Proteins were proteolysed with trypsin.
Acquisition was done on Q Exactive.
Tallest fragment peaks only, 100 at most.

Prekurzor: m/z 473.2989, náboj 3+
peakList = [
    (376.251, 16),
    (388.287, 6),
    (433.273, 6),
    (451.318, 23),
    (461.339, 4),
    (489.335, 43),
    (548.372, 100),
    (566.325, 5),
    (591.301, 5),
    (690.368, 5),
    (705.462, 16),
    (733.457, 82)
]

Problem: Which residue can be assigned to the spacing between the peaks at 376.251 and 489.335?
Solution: Gap of 113.084 observed, consistent with residue mass 113.084 for leucine or isoleucine (L/I).

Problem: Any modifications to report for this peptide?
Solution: The answer is yes: a TMTpro tag on the N-terminus and a TMTpro tag on K7.

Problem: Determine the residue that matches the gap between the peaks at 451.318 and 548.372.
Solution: Delta = 97.054; match: proline (P) (residue mass 97.053).

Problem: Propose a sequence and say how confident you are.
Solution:
#1 [TMTpro]-ALPFHPK[TMTpro] (confident)

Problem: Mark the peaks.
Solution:
* 376.25 = b1+
* 451.32 = y1+
* 461.34 = a2+
* 489.34 = b2+
* 548.37 = y2+
* 705.46 = a4+
* 733.46 = b4+